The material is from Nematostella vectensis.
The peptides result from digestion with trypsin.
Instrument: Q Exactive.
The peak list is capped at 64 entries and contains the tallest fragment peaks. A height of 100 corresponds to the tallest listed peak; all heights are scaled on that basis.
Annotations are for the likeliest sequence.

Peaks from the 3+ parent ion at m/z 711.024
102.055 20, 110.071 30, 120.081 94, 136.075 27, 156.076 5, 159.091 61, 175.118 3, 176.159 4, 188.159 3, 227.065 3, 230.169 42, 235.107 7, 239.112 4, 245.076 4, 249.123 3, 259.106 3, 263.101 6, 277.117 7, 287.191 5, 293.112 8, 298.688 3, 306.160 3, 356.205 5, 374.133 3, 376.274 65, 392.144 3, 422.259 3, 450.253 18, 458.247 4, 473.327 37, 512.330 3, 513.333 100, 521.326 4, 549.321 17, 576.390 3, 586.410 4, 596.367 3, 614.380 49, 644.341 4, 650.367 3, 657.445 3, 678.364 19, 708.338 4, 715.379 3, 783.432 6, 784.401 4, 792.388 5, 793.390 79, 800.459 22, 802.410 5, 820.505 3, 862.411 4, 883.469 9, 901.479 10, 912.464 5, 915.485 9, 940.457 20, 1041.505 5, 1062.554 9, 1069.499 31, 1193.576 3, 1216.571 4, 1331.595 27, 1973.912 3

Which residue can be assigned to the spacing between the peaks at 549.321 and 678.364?
The match is glutamate (E): gap 129.043, residue mass 129.043.

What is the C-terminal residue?
Lysine (K).

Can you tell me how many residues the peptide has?
Residues: 13.

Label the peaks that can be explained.
376.274  y1 +K[TMT6plex]
513.333  y2 +H
614.380  y3 +T
800.459  y4 +W
915.485  y5 +D
458.247  y5++
1062.554  y6 +F
287.191  b1 +[TMT6plex]-G
450.253  b2 +Y
549.321  b3 +V
678.364  b4 +E
793.390  b5 +D
940.457  b6 +F
1069.499  b7 +E
1216.571  b8 +F
1331.595  b9 +D
596.367  y3-H2O
298.688  y3-H2O++
783.432  y4-NH3
422.259  a2
521.326  a3
650.367  a4
912.464  a6
1041.505  a7
227.065  ED-H2O internal
235.107  DF-CO internal
239.112  TH internal
245.076  ED internal
249.123  FE-CO internal
259.106  FE-H2O internal
263.101  DF internal
277.117  FE internal
374.133  EDF-H2O internal
392.144  EDF internal
102.055  immonium E
110.071  immonium H
120.081  immonium F
136.075  immonium Y
159.091  immonium W
230.169  cleaved tag

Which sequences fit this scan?
[TMT6plex]-GYVEDFEFDWTHK[TMT6plex] [99%]